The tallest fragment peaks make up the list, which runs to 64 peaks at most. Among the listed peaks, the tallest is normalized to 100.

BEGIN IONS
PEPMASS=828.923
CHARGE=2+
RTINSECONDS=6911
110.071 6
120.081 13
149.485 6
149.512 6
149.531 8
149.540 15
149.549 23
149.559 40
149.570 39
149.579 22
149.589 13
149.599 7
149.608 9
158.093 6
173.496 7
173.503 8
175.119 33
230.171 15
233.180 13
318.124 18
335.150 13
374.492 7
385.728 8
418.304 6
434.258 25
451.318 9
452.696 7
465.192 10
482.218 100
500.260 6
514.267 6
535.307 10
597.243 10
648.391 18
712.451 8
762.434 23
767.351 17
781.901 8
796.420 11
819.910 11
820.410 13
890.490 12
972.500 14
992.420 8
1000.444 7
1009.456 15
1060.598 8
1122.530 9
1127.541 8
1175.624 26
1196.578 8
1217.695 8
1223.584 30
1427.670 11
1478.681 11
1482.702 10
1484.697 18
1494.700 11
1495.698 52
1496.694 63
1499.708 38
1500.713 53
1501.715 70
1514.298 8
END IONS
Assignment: [+304.2071]-ETLNQGLDFC[+57.0215]R, 0.99
Mods: a TMTpro tag on the N-terminus and carbamidomethylation on C10 | Monoisotopic mass: 1655.8262 Da | Intensity explained: 38% | Bond coverage: 9 of 10 | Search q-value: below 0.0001 | Organism: Mus musculus | Neutral mass: 1655.831 Da
Assignments: imm(F) 120.081, y1-NH3+ 158.093, y1+ 175.119, y2-NH3+ 318.124, y2+ 335.150, b1+ 434.258, y3-NH3+ 465.192, y3+ 482.218, b2+ 535.307, y4+ 597.243, b3+ 648.391, b4+ 762.434, y6+ 767.351, prec-H2O++ 819.910, prec-NH3++ 820.410, b5+ 890.490, y8-NH3+ 992.420, y8+ 1009.456, b7+ 1060.598, y9+ 1122.530, b8+ 1175.624, y10+ 1223.584

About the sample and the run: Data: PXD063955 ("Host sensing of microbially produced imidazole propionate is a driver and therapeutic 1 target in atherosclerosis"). Sample: Mus musculus. The enzyme used for digestion was trypsin. The spectra come from Orbitrap Fusion, and fragmentation was by HCD.